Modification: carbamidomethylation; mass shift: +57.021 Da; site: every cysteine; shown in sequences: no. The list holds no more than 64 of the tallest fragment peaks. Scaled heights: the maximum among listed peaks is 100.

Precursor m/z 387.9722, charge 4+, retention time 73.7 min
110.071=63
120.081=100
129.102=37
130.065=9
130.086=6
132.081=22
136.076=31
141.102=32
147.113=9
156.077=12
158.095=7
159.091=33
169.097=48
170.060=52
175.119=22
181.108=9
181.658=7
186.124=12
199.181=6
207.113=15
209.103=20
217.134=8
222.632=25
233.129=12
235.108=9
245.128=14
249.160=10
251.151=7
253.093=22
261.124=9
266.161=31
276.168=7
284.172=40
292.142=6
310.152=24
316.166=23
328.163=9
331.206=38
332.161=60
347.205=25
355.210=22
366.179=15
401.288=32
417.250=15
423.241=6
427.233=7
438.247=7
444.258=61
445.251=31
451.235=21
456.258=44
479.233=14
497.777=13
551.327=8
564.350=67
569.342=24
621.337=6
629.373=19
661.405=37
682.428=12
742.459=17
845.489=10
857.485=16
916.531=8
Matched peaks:
* 175.119 = y1
* 276.168 = y2
* 347.205 = y3
* 444.258 = y4
* 222.632 = y4(2+)
* 629.373 = y6
* 742.459 = y7
* 857.485 = y8
* 497.777 = y9(2+)
* 158.095 = y1-NH3
* 427.233 = y4-NH3
* 366.179 = internal LHD
* 110.071 = immonium H
* 159.091 = immonium W
Possible identities:
1. WAALLHDIGKPATR (confidence 99%)
Modifications: none
Calculated monoisotopic mass: 1547.8572 Da
Mass error: +1.6 ppm
Bond coverage: 8 of 13
Protein: Probable poly(A) polymerase PcnA (Polynucleotide adenylyltransferase) (NTP polymerase) (RNA adenylating enzyme) (Poly(A) polymerase) (pcnA, L7N672)
Position in protein: 293-306
Taxon: Mycobacterium tuberculosis
Residues whose order the peaks leave open: W1-L5, G9-K10
Further peaks fit a co-eluting peptide: FPAYLLTAHK (3+, m/z 387.55): y1 147.113, b2 245.128, y2 284.172, b3 316.166, y3 355.210, y4 456.258, b4 479.233, y5 569.342, y6 682.428, y7 845.489, y8 916.531

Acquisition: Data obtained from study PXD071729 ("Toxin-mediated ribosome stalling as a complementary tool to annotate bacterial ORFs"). This sample is of Mycobacterium tuberculosis H37Rv origin. Digestion was done with trypsin. Spectra were acquired on Orbitrap Eclipse.